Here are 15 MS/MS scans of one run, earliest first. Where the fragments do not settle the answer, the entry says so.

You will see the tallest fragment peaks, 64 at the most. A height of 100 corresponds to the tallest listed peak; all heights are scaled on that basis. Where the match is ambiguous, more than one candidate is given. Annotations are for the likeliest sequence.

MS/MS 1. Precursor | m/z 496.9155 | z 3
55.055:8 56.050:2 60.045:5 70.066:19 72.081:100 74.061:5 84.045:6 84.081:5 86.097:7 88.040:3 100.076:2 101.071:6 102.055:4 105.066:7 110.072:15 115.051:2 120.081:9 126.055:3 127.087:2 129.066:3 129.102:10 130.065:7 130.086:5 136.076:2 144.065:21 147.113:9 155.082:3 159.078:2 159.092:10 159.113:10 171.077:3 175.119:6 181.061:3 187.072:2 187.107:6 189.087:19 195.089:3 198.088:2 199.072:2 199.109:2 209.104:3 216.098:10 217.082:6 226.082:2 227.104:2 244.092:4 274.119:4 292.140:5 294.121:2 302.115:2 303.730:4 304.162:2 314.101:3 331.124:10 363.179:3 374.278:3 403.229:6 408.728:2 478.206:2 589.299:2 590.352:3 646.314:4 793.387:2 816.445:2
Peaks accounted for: 60.045 (S immonium) | 70.066 (P immonium) | 72.081 (V immonium) | 74.061 (y1++) | 84.045 (E-H2O immonium) | 84.081 (K-NH3 immonium) | 88.040 (D immonium) | 101.071 (Q immonium) | 102.055 (E immonium) | 127.087 (internal GP-CO) | 129.102 (y1-H2O) | 130.086 (y1-NH3) | 147.113 (y1) | 155.082 (internal GP) | 159.092 (W immonium) | 159.113 (a2) | 187.107 (b2) | 189.087 (internal TD-CO) | 198.088 (internal SQ-H2O) | 199.072 (internal TD-H2O) | 199.109 (internal PE-CO) | 216.098 (internal SQ) | 217.082 (internal TD) | 227.104 (internal PE) | 244.092 (internal QD) | 274.119 (internal DW-CO) | 302.115 (internal DW) | 331.124 (internal SQD) | 374.278 (y3) | 408.728 (y7++) | 590.352 (y5) | 816.445 (y7)
Likeliest peptide: VSQDWGPETDKVK [35%]
Observed mass: 1487.725 Da

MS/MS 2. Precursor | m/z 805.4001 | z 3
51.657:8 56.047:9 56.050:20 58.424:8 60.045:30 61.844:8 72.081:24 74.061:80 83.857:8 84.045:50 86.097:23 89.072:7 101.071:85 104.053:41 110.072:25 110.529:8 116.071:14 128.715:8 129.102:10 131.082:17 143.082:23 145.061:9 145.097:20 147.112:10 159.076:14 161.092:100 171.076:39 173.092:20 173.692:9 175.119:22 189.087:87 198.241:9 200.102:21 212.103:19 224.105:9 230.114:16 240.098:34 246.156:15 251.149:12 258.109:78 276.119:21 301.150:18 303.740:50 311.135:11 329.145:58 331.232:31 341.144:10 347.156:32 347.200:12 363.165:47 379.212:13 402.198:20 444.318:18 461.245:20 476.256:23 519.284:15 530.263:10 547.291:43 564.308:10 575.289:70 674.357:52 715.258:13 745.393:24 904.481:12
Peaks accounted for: 60.045 (S immonium) | 72.081 (V immonium) | 74.061 (a1) | 84.045 (Q-NH3 immonium) | 86.097 (L/I immonium) | 101.071 (Q immonium) | 104.053 (M immonium) | 110.072 (H immonium) | 131.082 (internal SA-CO) | 145.097 (internal TA-CO) | 159.076 (internal SA) | 161.092 (a2) | 171.076 (b2-H2O) | 173.092 (internal TA) | 175.119 (y1) | 189.087 (b2) | 200.102 (internal AQ) | 212.103 (internal QT-H2O) | 230.114 (internal QT) | 246.156 (y2) | 251.149 (internal LH) | 258.109 (b3-H2O) | 276.119 (b3) | 301.150 (internal QTA) | 329.145 (b4-H2O) | 347.156 (b4) | 347.200 (y3) | 461.245 (y4) | 575.289 (y5) | 674.357 (y6) | 745.393 (y7)
Likeliest peptide: TSSAMGALHLNQTAQGTAVNNTAR [90%]
Modifications: none; Cleavages seen: 10 of 23; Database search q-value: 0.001; Protein match: MFS family (AraJ) (FTRO_0070430, A0A3F3HCB3); Protein positions: 395-418; Observed mass: 2413.178 Da; Residues the ladder does not order: T1-S2, M5-T17

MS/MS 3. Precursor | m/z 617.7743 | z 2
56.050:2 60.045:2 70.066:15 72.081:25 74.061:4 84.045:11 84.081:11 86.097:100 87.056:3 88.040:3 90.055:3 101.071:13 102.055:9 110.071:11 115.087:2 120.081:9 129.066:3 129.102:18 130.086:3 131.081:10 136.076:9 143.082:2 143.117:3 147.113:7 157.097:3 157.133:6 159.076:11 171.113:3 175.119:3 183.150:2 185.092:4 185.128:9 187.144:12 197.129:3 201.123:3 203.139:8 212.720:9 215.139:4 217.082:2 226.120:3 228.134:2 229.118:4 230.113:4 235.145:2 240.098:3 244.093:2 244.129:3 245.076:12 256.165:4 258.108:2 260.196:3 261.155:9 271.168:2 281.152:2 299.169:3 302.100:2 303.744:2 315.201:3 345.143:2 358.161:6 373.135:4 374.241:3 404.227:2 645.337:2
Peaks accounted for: 60.045 (a1) | 84.045 (E-H2O immonium) | 86.097 (L/I immonium) | 88.040 (D immonium) | 90.055 (y1) | 101.071 (Q immonium) | 102.055 (E immonium) | 131.081 (a2) | 159.076 (b2) | 185.128 (y2-H2O) | 203.139 (y2) | 230.113 (b3) | 258.108 (internal AAD) | 302.100 (internal ADD) | 345.143 (b4) | 358.161 (internal LDE) | 373.135 (internal DEQ)
Likeliest peptide: SAADDSLDEQLA [40%]
Observed mass: 1233.534 Da

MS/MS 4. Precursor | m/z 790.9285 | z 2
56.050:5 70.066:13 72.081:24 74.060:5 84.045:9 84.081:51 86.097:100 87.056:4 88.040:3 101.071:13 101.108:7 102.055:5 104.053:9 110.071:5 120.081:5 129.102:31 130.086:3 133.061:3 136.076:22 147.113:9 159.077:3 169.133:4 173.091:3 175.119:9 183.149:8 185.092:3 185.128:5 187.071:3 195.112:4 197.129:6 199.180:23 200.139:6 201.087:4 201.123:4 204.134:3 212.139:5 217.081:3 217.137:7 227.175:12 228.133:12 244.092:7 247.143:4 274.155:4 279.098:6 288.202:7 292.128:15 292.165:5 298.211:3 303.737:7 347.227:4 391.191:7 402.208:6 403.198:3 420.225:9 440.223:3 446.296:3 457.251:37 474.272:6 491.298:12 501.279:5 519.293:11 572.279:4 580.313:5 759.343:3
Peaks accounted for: 70.066 (P immonium) | 72.081 (V immonium) | 84.045 (E-H2O immonium) | 84.081 (K-NH3 immonium) | 86.097 (L/I immonium) | 88.040 (D immonium) | 101.071 (Q immonium) | 101.108 (a1) | 102.055 (E immonium) | 136.076 (Y immonium) | 175.119 (y1) | 274.155 (b2-H2O) | 288.202 (y2) | 292.165 (b2) | 403.198 (b3-NH3) | 420.225 (b3) | 491.298 (a4) | 501.279 (b4-H2O) | 519.293 (b4) | 580.313 (y4)
Likeliest peptide: KYQVPVIGDYELR picked at isotope +1 [70%]
Observed mass: 1579.842 Da (M+1 peak)

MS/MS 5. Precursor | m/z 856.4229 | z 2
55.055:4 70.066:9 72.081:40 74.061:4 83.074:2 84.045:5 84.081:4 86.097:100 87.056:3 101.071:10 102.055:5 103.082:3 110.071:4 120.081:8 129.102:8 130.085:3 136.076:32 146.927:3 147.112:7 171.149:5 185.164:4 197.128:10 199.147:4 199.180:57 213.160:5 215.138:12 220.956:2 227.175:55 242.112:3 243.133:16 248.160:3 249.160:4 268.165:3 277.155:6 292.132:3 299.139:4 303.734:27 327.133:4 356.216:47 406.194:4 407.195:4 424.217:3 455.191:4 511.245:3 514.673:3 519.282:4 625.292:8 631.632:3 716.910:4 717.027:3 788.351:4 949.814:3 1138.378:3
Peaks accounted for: 84.045 (E-H2O immonium) | 84.081 (K-NH3 immonium) | 86.097 (L/I immonium) | 87.056 (N immonium) | 101.071 (Q immonium) | 102.055 (E immonium) | 129.102 (y1-H2O) | 130.085 (y1-NH3) | 136.076 (Y immonium) | 147.112 (y1) | 199.180 (a2) | 215.138 (internal LE-CO) | 227.175 (b2) | 243.133 (internal LE) | 249.160 (internal IY-CO) | 277.155 (internal IY) | 299.139 (internal YY-CO) | 327.133 (internal YY) | 356.216 (b3) | 406.194 (internal EIY) | 407.195 (y3-NH3) | 424.217 (y3) | 455.191 (internal YYQ) | 511.245 (y4) | 519.282 (internal LEIY) | 625.292 (y5) | 788.351 (y6)
Likeliest peptide: ILEIYYQYNSNYK picked at isotope +1 [99%]
Modifications: none; Cleavages seen: 7 of 12; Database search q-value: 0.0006; Observed mass: 1710.831 Da (M+1 peak); Residues the ladder does not order: I4-Q7, N11-Y12

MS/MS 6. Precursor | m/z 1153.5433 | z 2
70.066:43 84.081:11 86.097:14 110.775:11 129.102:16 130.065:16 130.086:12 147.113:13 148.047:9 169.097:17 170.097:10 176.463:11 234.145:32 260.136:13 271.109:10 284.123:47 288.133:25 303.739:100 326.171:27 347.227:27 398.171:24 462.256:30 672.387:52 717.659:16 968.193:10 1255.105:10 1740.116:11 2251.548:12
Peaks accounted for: 70.066 (P immonium) | 84.081 (K-NH3 immonium) | 86.097 (L/I immonium) | 129.102 (y1-H2O) | 130.086 (y1-NH3) | 147.113 (y1) | 169.097 (internal PA) | 234.145 (y2) | 260.136 (a2) | 284.123 (internal PAD) | 288.133 (b2) | 326.171 (internal PID) | 347.227 (y3) | 462.256 (y4) | 672.387 (y6)
Likeliest peptide: WTPADNFSGATDANGQPIDLSK picked at isotope +1 [90%]
Modifications: none; Cleavages seen: 6 of 21; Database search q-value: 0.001; Protein match: Contains 28 RHS repeats (RhsA) (R53137_KAKDMLNK_00832, A0ABM9MUM6); Protein positions: 1863-1884; Observed mass: 2305.072 Da (M+1 peak); Residues the ladder does not order: W1-T2, P3-Q16, P17-I18

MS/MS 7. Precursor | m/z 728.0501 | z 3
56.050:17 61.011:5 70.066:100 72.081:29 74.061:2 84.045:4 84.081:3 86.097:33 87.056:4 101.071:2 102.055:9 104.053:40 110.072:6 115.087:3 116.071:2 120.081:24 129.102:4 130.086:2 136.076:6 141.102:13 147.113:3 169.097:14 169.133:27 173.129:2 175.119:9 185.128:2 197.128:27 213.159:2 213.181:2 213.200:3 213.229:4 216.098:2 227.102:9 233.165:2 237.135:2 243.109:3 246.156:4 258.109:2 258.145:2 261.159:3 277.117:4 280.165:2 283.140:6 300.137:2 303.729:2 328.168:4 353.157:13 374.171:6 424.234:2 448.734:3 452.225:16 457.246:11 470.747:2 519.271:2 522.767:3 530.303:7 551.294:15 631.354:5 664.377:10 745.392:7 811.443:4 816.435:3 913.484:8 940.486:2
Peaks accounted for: 70.066 (P immonium) | 72.081 (V immonium) | 74.061 (a1) | 84.045 (E-H2O immonium) | 86.097 (L/I immonium) | 87.056 (N immonium) | 102.055 (E immonium) | 104.053 (M immonium) | 110.072 (H immonium) | 120.081 (F immonium) | 141.102 (internal PA-CO) | 169.097 (internal PA) | 169.133 (internal PV-CO) | 175.119 (y1) | 185.128 (internal IA) | 197.128 (internal PV) | 213.159 (internal VL) | 216.098 (b2) | 227.102 (internal EP) | 233.165 (internal LF-CO) | 237.135 (internal HV) | 246.156 (y2) | 261.159 (internal LF) | 277.117 (internal FE) | 283.140 (internal PAN) | 300.137 (internal MPA) | 328.168 (internal PVM) | 353.157 (b3) | 374.171 (internal FEP) | 448.734 (y9-NH3++) | 452.225 (b4) | 457.246 (y9++) | 470.747 (b8++) | 519.271 (b9++) | 522.767 (y10++) | 530.303 (y5) | 551.294 (b5) | 631.354 (y6) | 664.377 (b6) | 745.392 (y7) | 811.443 (b7) | 816.435 (y8) | 913.484 (y9) | 940.486 (b8)
Likeliest peptide: TNHVVLFEPVMPANTGNIAR picked at isotope +2 [99%]
Modifications: none; Cleavages seen: 16 of 19; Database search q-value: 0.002; Protein match: Putative tRNA (cytidine(34)-2'-O)-methyltransferase (FTRO_0021700, A0A3F3HDC2); Protein positions: 2-21; Observed mass: 2181.128 Da (M+2 peak); Residues the ladder does not order: T1-N2, G16-I18

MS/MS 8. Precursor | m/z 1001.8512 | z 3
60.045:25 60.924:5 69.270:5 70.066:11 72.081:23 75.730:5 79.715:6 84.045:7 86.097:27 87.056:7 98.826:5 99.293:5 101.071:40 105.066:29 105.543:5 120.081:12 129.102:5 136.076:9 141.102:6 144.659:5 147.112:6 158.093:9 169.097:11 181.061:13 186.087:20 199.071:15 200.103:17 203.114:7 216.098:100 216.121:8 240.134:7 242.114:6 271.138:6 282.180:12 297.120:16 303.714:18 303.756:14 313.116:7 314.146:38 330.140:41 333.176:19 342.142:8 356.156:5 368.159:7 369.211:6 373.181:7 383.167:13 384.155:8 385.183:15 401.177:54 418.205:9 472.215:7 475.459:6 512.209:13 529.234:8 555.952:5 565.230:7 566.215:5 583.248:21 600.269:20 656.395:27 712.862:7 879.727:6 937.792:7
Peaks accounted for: 60.045 (a1) | 70.066 (P immonium) | 72.081 (V immonium) | 84.045 (E-H2O immonium) | 86.097 (L/I immonium) | 87.056 (N immonium) | 101.071 (Q immonium) | 129.102 (y1-H2O) | 141.102 (internal AP-CO) | 147.112 (y1) | 158.093 (internal NA-CO) | 169.097 (internal AP) | 186.087 (internal NA) | 199.071 (b2-NH3) | 200.103 (internal AQ) | 216.098 (b2) | 240.134 (internal APA) | 271.138 (internal AQA) | 282.180 (internal PAL) | 313.116 (b3-NH3) | 314.146 (internal QNA) | 330.140 (b3) | 333.176 (y3) | 369.211 (internal PALS) | 373.181 (a4) | 383.167 (b4-H2O) | 384.155 (b4-NH3) | 385.183 (internal NAQA) | 401.177 (b4) | 512.209 (b5-NH3) | 529.234 (b5) | 583.248 (b6-NH3) | 600.269 (b6) | 656.395 (y6)
Likeliest peptide: SQNAQAPALSTDQSVVLNQAWHPLIGEK picked at isotope +1 [90%]
Modifications: none; Cleavages seen: 8 of 27; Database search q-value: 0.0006; Protein match: Endonuclease MutS2 (mutS2, A0A3F3H1U5); Protein positions: 289-316; Observed mass: 3002.532 Da (M+1 peak); Residues the ladder does not order: S1-Q2, P7-H22, P23-I25, G26-E27

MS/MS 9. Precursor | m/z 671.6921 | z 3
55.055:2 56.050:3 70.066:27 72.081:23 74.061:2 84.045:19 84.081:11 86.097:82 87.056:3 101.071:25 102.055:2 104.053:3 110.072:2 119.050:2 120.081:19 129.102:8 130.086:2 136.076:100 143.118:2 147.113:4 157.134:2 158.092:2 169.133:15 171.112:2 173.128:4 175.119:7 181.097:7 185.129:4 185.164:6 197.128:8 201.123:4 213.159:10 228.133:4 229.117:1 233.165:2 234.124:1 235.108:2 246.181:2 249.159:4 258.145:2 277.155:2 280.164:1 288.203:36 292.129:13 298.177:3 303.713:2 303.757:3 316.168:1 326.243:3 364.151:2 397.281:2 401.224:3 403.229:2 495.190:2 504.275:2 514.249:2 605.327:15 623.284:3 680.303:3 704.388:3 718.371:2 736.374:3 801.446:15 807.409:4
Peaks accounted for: 70.066 (P immonium) | 72.081 (V immonium) | 74.061 (T immonium) | 84.045 (E-H2O immonium) | 84.081 (K-NH3 immonium) | 86.097 (L/I immonium) | 101.071 (Q immonium) | 102.055 (E immonium) | 104.053 (M immonium) | 120.081 (F immonium) | 136.076 (Y immonium) | 157.134 (internal IA-CO) | 158.092 (y1-NH3) | 169.133 (internal PV-CO) | 173.128 (internal VT-CO) | 175.119 (y1) | 185.129 (internal IA) | 197.128 (internal PV) | 201.123 (internal VT) | 229.117 (internal DL) | 235.108 (internal SF) | 249.159 (internal LY-CO) | 277.155 (internal LY) | 280.164 (internal PVT-H2O) | 288.203 (y2) | 292.129 (internal YQ) | 298.177 (internal PVT) | 316.168 (internal MIA) | 364.151 (internal SFE) | 401.224 (y7++) | 403.229 (y3) | 495.190 (internal SFEM) | 504.275 (y4) | 514.249 (internal PVTTD) | 605.327 (y5) | 623.284 (b5) | 704.388 (y6) | 718.371 (b6-H2O) | 736.374 (b6) | 801.446 (y7) | 807.409 (b7)
Likeliest peptide: KSFEMIALYQPVTTDLR picked at isotope +1 [99%]
Modifications: none; Cleavages seen: 10 of 16; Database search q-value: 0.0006; Protein match: Phosphate-specific transport system accessory protein PhoU (FTRO_0013590, A0A3F3H1B1); Protein positions: 62-78; Observed mass: 2012.054 Da (M+1 peak); Residues the ladder does not order: K1-M5, L8-Q10

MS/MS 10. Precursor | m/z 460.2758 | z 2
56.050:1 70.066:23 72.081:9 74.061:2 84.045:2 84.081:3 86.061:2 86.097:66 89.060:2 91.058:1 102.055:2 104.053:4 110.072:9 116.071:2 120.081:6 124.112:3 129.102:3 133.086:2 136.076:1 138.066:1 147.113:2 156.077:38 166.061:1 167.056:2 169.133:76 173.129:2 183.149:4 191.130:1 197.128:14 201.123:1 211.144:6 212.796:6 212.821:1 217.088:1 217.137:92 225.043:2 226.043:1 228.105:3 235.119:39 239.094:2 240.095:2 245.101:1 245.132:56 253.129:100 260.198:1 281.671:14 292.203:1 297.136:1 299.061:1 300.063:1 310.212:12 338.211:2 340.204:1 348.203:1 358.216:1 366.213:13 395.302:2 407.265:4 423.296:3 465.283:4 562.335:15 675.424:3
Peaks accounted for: 70.066 (P immonium) | 72.081 (V immonium) | 86.097 (L/I immonium) | 104.053 (M immonium) | 110.072 (H immonium) | 138.066 (y1-H2O) | 156.077 (y1) | 169.133 (internal PV-CO) | 183.149 (internal LP-CO) | 197.128 (internal PV) | 211.144 (internal LP) | 217.137 (a2) | 235.119 (y2-H2O) | 245.132 (b2) | 253.129 (y2) | 281.671 (y5++) | 310.212 (internal LPV) | 338.211 (y6++) | 340.204 (b3-H2O) | 348.203 (y3-H2O) | 358.216 (b3) | 366.213 (y3) | 407.265 (internal PVLP) | 423.296 (internal LPVL) | 465.283 (y4) | 562.335 (y5) | 675.424 (y6)
Likeliest peptide: LMLPVLPH [99%]
Modifications: none; Cleavages seen: 6 of 7; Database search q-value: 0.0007; Protein match: Isoleucine--tRNA ligase (ileS, A0A3F3H804); Protein positions: 757-764; Observed mass: 918.537 Da; Residues the ladder does not order: L1-M2

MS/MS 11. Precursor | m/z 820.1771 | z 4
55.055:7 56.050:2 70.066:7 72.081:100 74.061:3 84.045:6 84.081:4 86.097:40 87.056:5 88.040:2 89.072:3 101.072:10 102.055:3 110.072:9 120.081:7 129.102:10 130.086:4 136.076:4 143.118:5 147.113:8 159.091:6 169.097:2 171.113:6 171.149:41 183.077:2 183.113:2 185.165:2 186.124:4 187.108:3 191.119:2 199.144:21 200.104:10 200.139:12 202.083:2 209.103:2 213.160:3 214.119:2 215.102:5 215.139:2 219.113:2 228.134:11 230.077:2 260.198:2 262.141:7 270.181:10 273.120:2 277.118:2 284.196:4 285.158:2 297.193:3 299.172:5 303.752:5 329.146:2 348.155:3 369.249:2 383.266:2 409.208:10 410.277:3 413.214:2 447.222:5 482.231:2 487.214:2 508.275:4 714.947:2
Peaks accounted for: 72.081 (V immonium) | 74.061 (y1++) | 84.045 (E-H2O immonium) | 84.081 (K-NH3 immonium) | 86.097 (L/I immonium) | 88.040 (D immonium) | 101.072 (Q immonium) | 102.055 (E immonium) | 110.072 (H immonium) | 120.081 (F immonium) | 129.102 (y1-H2O) | 130.086 (y1-NH3) | 143.118 (internal VA-CO) | 147.113 (y1) | 159.091 (W immonium) | 171.113 (internal VA) | 171.149 (a2) | 185.165 (internal VL-CO) | 199.144 (b2) | 200.104 (internal AQ) | 200.139 (internal QV-CO) | 209.103 (internal AH) | 213.160 (internal VL) | 228.134 (internal QV) | 262.141 (y2) | 270.181 (b3) | 284.196 (internal AVL) | 299.172 (internal VAQ) | 369.249 (b4) | 383.266 (internal VAVL) | 409.208 (y3) | 508.275 (y4)
Likeliest peptide: VVAVLVHDEN[Deamidated]GVAQVATEAHAGQTAWLVFDK picked at isotope +2 [40%]; or VVAVLVHDENGVAQVATEAHAGQTAWLVFDK picked at isotope +3 [15%]
Deamidation and a 13C precursor both add about 1 Da.
Observed mass: 3276.679 Da (M+2 peak)

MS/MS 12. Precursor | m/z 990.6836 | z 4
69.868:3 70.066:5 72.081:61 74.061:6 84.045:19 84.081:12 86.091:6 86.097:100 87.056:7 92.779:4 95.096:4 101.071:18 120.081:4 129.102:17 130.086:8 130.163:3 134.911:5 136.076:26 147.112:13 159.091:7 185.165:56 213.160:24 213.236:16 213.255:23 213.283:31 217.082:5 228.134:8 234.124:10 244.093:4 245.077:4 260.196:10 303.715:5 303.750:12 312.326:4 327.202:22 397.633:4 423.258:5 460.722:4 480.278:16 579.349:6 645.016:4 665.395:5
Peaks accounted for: 72.081 (V immonium) | 74.061 (y1++) | 84.045 (E-H2O immonium) | 84.081 (K-NH3 immonium) | 86.097 (L/I immonium) | 87.056 (N immonium) | 101.071 (Q immonium) | 120.081 (F immonium) | 129.102 (y1-H2O) | 130.086 (y1-NH3) | 136.076 (Y immonium) | 147.112 (y1) | 185.165 (a2) | 213.160 (b2) | 217.082 (internal TD) | 228.134 (internal LN) | 244.093 (internal DQ) | 245.077 (internal DE) | 260.196 (y2) | 327.202 (b3) | 423.258 (y3) | 480.278 (y4) | 579.349 (y5)
Likeliest peptide: VLNFYDQVLQDYHHDDDDDDSDQLTDEEVGYIK picked at isotope +1 [60%]
Observed mass: 3958.705 Da (M+1 peak)

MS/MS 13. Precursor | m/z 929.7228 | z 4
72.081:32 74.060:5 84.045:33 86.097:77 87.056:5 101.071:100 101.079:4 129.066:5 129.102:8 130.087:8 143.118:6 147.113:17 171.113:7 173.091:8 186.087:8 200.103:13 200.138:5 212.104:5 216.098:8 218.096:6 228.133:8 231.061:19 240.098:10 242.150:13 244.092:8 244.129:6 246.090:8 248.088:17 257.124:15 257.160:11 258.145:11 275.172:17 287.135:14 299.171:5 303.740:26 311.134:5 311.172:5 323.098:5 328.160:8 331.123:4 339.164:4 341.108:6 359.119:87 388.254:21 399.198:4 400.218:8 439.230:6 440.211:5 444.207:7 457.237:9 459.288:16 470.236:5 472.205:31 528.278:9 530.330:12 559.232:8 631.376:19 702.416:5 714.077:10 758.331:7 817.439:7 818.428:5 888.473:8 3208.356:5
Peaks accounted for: 72.081 (V immonium) | 74.060 (y1++) | 84.045 (Q-NH3 immonium) | 86.097 (L/I immonium) | 87.056 (N immonium) | 101.071 (Q immonium) | 129.102 (y1-H2O) | 130.087 (y1-NH3) | 143.118 (internal GI-CO) | 147.113 (y1) | 171.113 (internal GI) | 173.091 (internal AT) | 186.087 (internal NA) | 200.103 (internal QA) | 200.138 (internal NI-CO) | 216.098 (internal SQ) | 228.133 (internal NI) | 231.061 (b2) | 242.150 (internal QI) | 244.092 (internal DQ) | 244.129 (internal TAA) | 257.124 (internal QQ) | 257.160 (y2-H2O) | 258.145 (y2-NH3) | 275.172 (y2) | 287.135 (internal SQA) | 299.171 (internal NAL) | 328.160 (internal AQQ) | 331.123 (a3) | 341.108 (b3-H2O) | 359.119 (b3) | 388.254 (y3) | 399.198 (internal AAQQ) | 400.218 (y8-H2O++) | 444.207 (a4) | 457.237 (internal QISQ) | 459.288 (y4) | 472.205 (b4) | 530.330 (y5) | 559.232 (b5) | 631.376 (y6) | 702.416 (y7) | 758.331 (b7) | 817.439 (y8) | 888.473 (y9)
Likeliest peptide: DDQISQATTGITNALQTGQGNITAAQQVADATAALQK picked at isotope +2 [85%]
Modifications: none; Cleavages seen: 14 of 36; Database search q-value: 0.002; Protein match: Exopolysaccharide export protein/domain GumC/Wzc1 (GumC) (R53137_KAKDMLNK_00104, A0ABN9YNG7); Protein positions: 1058-1094; Observed mass: 3714.862 Da (M+2 peak); Residues the ladder does not order: Q6-A7, T8-V28

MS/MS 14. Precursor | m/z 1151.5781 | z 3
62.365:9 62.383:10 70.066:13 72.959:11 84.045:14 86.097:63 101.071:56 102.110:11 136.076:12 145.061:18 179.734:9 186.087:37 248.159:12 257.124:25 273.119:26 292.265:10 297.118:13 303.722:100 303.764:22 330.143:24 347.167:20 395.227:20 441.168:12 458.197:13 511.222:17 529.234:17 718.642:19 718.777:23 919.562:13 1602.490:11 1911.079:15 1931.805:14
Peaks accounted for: 70.066 (P immonium) | 84.045 (E-H2O immonium) | 86.097 (L/I immonium) | 101.071 (Q immonium) | 136.076 (Y immonium) | 145.061 (b2) | 248.159 (y2) | 257.124 (internal GQA) | 273.119 (b3) | 330.143 (b4) | 395.227 (y3) | 441.168 (b5-NH3) | 458.197 (b5) | 511.222 (b6-H2O) | 529.234 (b6)
Likeliest peptide: SGQGQALSTDNAILYGLATENPEYHLVGGVFTK picked at isotope +2 [55%]
Observed mass: 3451.712 Da (M+2 peak)

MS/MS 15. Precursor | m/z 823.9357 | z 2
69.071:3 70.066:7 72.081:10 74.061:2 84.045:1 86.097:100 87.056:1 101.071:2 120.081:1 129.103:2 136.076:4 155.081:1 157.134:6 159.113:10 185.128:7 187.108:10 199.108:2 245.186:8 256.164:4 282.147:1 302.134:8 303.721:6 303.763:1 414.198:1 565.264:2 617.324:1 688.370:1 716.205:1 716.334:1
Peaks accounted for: none made
Likeliest peptide: unassigned
Observed mass: 1645.857 Da

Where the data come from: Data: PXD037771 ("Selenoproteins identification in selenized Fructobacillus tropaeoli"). The biological source of the sample is Fructobacillus tropaeoli. The study examines how the lactic acid bacterium Fructobacillus tropaeoli CRL 2034 makes selenoproteins. Cells were grown with 0 or 5 ppm selenium, and their cell-free extracts were separated by size-exclusion chromatography with selenium detection by ICP-MS. The main selenium peak was then digested and analysed by shotgun proteomics. Conditions of this sample: strain: CRL 2034; material: cell-free extract; medium: MRSf; time: 24 h growth; extract: size-exclusion chromatography selenium peak fraction, trypsin digest. Proteins were proteolysed with trypsin. Precursors were fragmented using HCD; instrument: Q Exactive HF.